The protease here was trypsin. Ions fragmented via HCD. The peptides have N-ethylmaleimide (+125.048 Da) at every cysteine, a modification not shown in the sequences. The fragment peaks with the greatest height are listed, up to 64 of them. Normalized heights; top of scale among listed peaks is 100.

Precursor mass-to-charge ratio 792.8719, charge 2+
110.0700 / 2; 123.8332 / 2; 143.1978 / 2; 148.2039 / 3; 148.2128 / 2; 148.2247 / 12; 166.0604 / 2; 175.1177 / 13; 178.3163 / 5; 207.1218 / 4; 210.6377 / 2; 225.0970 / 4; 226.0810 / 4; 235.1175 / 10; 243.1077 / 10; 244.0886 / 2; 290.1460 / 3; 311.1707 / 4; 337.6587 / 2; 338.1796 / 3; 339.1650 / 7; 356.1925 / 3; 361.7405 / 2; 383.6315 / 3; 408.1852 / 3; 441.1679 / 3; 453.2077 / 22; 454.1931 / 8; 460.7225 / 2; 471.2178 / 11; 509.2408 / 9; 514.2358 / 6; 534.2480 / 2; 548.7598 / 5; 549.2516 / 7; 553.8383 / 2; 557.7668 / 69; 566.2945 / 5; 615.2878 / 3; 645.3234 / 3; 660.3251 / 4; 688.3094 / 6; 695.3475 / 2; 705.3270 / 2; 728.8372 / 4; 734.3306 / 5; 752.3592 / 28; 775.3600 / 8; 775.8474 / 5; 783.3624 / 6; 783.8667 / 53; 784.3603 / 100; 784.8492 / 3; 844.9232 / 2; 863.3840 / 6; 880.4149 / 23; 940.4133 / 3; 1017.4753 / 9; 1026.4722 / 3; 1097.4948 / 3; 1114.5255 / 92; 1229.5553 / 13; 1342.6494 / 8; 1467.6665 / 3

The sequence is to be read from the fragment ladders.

Neutral precursor mass: 1583.729 Da, from m/z 792.8719 at charge 2+.

For the y series, read from the C-terminus and start from water plus a proton (19.018):
y1 175.1177: +156.0999 = R
y2 290.1460: +115.0283 = D
y4 566.2945: +276.1485 = possibly L/I + Y
y5 695.3475: +129.0530 = E
y6 752.3592: +57.0117 = G
y7 880.4149: +128.0557 = Q
y8 1017.4753: +137.0604 = H
y9 1114.5255: +97.0502 = P
y10 1229.5553: +115.0298 = D
y11 1342.6494: +113.0941 = L/I
What is left from the last y ion to MH+: 242.09 = possibly N + Q

b ladder, read from the N-terminal end, beginning with a proton (1.007):
b2 243.1077: +242.1004 = possibly N + Q
b3 356.1925: +113.0848 = L/I
b4 471.2178: +115.0253 = D
b6 705.3270: +234.1092 = possibly A + Y, or F + S, or H + P

Reading, N- to C-terminus: [gap 242.1004]LDPHQGE[gap 276.1485]DR (unresolved stretches are given as masses). L is written for L/I.

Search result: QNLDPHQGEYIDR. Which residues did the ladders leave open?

QN weighs 242.102, for the gap of 242.1004.
YI weighs 276.147, for the gap of 276.1485.
Peptide mass: 1583.733 Da (calculated).

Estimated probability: 0.99
Explained peaks:
* 110.0700 = Imm-H
* 175.1177 = y1
* 207.1218 = int. PH-CO
* 225.0970 = b2-H2O
* 226.0810 = b2-NH3
* 235.1175 = int. PH
* 243.1077 = b2
* 290.1460 = y2
* 338.1796 = b3-H2O
* 339.1650 = b3-NH3
* 356.1925 = b3
* 453.2077 = b4-H2O
* 454.1931 = b4-NH3
* 471.2178 = b4
* 509.2408 = y8^2
* 548.7598 = y9-H2O^2
* 549.2516 = y9-NH3^2
* 557.7668 = y9^2
* 566.2945 = y4
* 615.2878 = y10^2
* 688.3094 = b6-NH3
* 695.3475 = y5
* 705.3270 = b6
* 728.8372 = y12^2
* 752.3592 = y6
* 783.8667 = precursor-H2O^2
* 784.3603 = precursor-NH3^2
* 863.3840 = y7-NH3
* 880.4149 = y7
* 1017.4753 = y8
* 1097.4948 = y9-NH3
* 1114.5255 = y9
* 1229.5553 = y10
* 1342.6494 = y11